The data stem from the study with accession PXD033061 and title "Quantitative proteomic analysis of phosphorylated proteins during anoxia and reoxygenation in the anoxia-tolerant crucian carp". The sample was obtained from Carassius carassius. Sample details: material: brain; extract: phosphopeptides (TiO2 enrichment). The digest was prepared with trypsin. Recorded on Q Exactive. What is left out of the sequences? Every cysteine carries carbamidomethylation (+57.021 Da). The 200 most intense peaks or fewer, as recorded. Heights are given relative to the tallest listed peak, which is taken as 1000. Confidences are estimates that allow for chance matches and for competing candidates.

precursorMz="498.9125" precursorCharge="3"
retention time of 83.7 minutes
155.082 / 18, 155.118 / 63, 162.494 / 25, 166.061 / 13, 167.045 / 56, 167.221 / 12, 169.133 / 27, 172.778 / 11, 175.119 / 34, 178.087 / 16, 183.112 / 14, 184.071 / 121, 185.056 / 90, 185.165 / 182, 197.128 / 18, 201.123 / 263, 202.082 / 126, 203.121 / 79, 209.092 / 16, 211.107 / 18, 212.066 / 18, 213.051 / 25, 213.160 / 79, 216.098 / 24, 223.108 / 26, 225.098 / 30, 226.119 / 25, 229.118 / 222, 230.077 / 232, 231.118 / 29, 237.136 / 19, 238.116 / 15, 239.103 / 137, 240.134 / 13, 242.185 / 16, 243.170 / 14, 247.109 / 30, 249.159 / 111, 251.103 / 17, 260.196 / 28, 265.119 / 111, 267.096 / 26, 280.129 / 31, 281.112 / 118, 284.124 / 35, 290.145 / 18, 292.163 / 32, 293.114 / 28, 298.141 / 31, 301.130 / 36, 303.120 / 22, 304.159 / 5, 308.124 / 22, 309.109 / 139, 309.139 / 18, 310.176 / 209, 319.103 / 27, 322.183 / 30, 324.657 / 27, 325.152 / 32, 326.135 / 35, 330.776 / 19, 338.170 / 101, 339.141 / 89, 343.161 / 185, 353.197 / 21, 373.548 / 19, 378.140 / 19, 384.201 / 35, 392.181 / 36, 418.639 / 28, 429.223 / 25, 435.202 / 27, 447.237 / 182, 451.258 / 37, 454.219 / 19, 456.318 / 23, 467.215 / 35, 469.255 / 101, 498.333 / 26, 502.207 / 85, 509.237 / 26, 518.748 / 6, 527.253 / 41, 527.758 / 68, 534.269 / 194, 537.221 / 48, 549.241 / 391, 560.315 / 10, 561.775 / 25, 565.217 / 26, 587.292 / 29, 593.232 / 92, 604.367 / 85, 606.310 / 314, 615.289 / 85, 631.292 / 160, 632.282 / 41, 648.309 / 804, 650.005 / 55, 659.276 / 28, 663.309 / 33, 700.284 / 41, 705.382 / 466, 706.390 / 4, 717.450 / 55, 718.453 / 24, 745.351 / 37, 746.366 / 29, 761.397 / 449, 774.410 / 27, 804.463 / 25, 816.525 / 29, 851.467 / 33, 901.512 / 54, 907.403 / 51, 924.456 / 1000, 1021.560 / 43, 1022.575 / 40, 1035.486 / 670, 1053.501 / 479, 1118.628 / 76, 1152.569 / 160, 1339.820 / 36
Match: NDLVEYINSHYK [99%]
Elemental formula: C67H99N17O22; Intensity explained: 56%; Cleavages seen: 9 of 11
Ions assigned:
185.165,int. LV-CO
201.123,int. DL-CO
202.082,a2
212.066,b2-H2O
213.051,b2-NH3
213.160,int. LV
225.098,int. SH
229.118,int. DL
230.077,b2
265.119,int. EY-CO
292.163,y2-H2O
293.114,int. EY
301.130,int. HY
310.176,y2
324.657,y5++
325.152,b3-H2O
326.135,b3-NH3
339.141,int. NSH
343.161,b3
392.181,int. VEY
429.223,y3-H2O
447.237,y3
454.219,y7-NH3++
502.207,int. NSHY
527.253,y8++
534.269,y4
648.309,y5
761.397,y6
924.456,y7
1035.486,y8-H2O
1053.501,y8
1152.569,y9